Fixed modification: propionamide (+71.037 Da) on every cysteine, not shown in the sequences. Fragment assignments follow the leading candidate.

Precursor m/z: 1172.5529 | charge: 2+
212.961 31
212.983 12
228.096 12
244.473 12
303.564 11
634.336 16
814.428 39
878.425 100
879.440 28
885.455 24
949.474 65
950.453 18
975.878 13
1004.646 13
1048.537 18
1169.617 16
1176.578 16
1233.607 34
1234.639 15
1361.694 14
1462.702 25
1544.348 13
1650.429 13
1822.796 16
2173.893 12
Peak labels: 634.336 [y6] | 878.425 [y8 +PM[+15.9949]] | 949.474 [y9 +A] | 1048.537 [y10 +V] | 1176.578 [y12 +GA] | 1233.607 [y13 +G] | 1361.694 [y14 +Q] | 1462.702 [y15 +T] | 814.428 [y8-CH4SO] | 1169.617 [y13-CH4SO]
Best match: YLSSASSGETQGGAVAPM[+15.9949]TGTVEK
Chance of being right: 90%
Modifications: oxidation on M18; Calculated monoisotopic mass: 2343.0900 Da; Error: +0.5 ppm; Share of listed intensity explained: 58%; Protein: Methylcrotonoyl-CoA carboxylase subunit alpha, mitochondrial (MCCC1, E1BGC1); Neutral mass: 2343.091 Da; Order taken from the database: Y1-E9, G13-A14, P17-M18, T19-K24

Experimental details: Taxonomy: Bos taurus. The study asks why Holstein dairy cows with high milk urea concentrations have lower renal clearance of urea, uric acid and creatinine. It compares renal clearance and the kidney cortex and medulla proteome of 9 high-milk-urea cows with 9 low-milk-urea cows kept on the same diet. Experimental condition: strain: German Holstein; material: kidney cortex and medulla; medium: total mixed ration, 15% crude protein. Enzymatic digestion was performed using trypsin. The measurements were made on Q Exactive HF.